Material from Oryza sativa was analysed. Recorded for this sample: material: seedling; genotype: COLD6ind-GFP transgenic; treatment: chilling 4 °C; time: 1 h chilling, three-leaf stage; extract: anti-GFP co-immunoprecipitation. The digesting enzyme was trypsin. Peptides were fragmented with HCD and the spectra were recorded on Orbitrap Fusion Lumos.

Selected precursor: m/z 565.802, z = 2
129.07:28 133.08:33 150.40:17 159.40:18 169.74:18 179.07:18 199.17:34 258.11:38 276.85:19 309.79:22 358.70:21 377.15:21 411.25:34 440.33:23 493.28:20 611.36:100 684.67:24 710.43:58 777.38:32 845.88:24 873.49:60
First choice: GAEYVSLHVR [confident, 99%]
Modified residues: none; Elemental formula: C50H79N15O15; Calculated monoisotopic mass: 1129.5880 Da; Bonds covered: 5 of 9; Measured neutral mass: 1129.589 Da; Specificity: one end was not made by the enzyme; Order taken from the database: G1-A2, S6-L7, H8-R10
Annotation:
ion	m/z
b2+	129.07
b3+	258.11
y3+	411.25
y5+	611.36
y6+	710.43
y7+	873.49